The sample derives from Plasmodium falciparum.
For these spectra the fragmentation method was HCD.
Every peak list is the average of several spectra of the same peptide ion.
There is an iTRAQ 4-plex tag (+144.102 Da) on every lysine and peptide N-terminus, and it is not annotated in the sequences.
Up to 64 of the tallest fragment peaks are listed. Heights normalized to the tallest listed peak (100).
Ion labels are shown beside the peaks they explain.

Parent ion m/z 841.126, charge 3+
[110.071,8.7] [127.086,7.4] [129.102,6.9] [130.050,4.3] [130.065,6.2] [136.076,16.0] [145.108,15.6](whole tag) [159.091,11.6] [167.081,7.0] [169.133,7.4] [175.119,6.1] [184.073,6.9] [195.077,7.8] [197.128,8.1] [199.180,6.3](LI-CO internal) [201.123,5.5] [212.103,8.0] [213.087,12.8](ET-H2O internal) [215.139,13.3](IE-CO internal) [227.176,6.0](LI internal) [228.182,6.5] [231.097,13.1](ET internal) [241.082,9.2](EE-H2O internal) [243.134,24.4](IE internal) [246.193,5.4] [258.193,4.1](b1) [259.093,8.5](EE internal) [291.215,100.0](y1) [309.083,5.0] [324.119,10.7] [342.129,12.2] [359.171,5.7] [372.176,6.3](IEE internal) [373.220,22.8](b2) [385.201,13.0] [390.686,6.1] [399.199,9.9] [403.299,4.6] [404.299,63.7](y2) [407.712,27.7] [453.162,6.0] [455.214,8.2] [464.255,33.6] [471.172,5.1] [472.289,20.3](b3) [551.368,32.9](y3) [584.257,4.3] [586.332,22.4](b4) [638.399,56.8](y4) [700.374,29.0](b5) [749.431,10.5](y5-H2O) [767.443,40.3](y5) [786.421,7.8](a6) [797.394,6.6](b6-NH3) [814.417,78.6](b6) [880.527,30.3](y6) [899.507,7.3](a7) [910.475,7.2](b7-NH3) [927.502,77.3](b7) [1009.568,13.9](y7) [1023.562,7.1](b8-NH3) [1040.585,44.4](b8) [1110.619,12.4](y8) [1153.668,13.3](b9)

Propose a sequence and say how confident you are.
IDVNNNLIIEETEIESFLK (prob. 99%)

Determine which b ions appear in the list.
b1, b2, b3, b4, b5, b6, b7, b8 and b9.

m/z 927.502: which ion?
The peak at m/z 927.502 comes from b7, that is, the first 7 residues (IDVNNNL), charge 1+.

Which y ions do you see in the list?
y1, y2, y3, y4, y5, y6, y7 and y8.